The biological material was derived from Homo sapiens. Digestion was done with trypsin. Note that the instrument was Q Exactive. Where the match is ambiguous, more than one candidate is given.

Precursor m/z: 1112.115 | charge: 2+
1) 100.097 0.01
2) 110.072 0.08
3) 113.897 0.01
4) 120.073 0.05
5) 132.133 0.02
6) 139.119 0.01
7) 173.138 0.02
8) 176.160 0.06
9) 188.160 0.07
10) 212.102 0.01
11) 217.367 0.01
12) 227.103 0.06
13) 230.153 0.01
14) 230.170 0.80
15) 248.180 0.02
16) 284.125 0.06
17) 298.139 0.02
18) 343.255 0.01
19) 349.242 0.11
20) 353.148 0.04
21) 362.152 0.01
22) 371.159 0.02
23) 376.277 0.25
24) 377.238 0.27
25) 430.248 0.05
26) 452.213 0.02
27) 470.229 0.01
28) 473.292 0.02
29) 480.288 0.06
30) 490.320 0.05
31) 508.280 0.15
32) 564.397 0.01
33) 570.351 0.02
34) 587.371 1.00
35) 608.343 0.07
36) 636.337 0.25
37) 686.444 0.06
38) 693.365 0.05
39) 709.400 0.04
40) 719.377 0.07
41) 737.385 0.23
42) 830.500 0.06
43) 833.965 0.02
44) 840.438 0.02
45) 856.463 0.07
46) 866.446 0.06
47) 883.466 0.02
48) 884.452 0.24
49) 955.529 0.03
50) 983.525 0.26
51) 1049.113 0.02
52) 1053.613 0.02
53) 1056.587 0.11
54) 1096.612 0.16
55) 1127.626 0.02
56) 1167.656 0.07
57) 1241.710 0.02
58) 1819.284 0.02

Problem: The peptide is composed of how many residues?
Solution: Length: 16 residues.

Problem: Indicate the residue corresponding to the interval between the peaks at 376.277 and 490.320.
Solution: gap=114.043; residue=asparagine (N); residue mass=114.043

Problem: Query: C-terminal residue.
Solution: K = lysine.

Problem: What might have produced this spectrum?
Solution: [TMT6plex]-FMQTFVLAPEGSVPNK[TMT6plex], probability 99%

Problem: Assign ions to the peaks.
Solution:
int(PN)	212.10
int(PE)	227.10
cleaved tag	230.17
int(PEG)	284.13
int(APE)	298.14
a1	349.24
int(PEGS)	371.16
y1	376.28
b1	377.24
int(PEGSV)	470.23
y2-17	473.29
a2	480.29
y2	490.32
b2	508.28
y3-17	570.35
y3	587.37
a3	608.34
b3	636.34
y4	686.44
b4-18	719.38
b4	737.39
y6	830.50
a5	856.46
b5-18	866.45
b5	884.45
a6	955.53
b6	983.53
y8	1056.59
b7	1096.61
y9	1127.63
b8	1167.66

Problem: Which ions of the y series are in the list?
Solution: y1, y2, y3, y4, y6, y8 and y9.